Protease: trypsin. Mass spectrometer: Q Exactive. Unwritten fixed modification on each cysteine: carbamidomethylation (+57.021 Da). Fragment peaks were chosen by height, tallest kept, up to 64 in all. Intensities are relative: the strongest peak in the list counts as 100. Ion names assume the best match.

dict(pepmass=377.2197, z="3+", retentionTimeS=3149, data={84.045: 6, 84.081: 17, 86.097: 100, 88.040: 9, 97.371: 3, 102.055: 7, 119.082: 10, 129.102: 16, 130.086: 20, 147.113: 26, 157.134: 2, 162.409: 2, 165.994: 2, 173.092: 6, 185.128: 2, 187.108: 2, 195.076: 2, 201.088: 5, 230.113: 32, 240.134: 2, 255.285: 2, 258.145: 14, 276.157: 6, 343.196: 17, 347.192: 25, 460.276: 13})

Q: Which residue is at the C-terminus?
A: Lysine (K).

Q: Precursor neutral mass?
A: Neutral mass: 1128.637 Da; formula: (m/z − 1.00728) × 3.

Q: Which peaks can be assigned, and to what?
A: 84.045 = Imm-E-H2O | 84.081 = Imm-K-NH3 | 86.097 = Imm-L/I | 88.040 = Imm-D | 102.055 = Imm-E | 129.102 = y(1)-H2O | 130.086 = y(1)-NH3 | 147.113 = y(1) | 157.134 = internal IA-CO | 173.092 = internal AE-CO | 185.128 = internal IA | 201.088 = internal AE | 230.113 = b(2) | 258.145 = y(2)-H2O | 276.157 = y(2) | 343.196 = b(3) | 347.192 = y(3) | 460.276 = y(4)

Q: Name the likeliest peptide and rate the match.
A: TQLIDVIAEK (confidence 99%)

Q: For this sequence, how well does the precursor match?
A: Since the calculated m/z is 377.2203, the error works out to -1.6 ppm.

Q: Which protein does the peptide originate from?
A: DNA-binding protein HU-alpha (hupA, P0ACF2), residues 4 to 13.

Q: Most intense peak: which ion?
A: It is Imm-L/I at m/z 86.097: the immonium ion of leucine or isoleucine.